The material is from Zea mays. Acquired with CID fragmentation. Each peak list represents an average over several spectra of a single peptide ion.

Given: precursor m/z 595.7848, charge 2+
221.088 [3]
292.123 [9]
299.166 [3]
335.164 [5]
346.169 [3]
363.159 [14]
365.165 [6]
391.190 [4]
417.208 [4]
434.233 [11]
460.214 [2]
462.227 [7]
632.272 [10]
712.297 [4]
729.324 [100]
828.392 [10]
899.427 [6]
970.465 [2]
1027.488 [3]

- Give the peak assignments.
  632.272: y5 | 729.324: y6 | 365.165: y6^2+ | 828.392: y7 | 899.427: y8 | 970.465: y9 | 1027.488: y10 | 221.088: b2 | 292.123: b3 | 363.159: b4 | 462.227: b5 | 712.297: y6-NH3 | 335.164: a4 | 434.233: a5 | 299.166: GAAV internal

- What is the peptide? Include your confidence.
  * YGAAVPPEC[+57.0215]AR: 0.99

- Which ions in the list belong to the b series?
  b2, b3, b4 and b5.

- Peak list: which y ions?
  y5, y6, y7, y8, y9 and y10.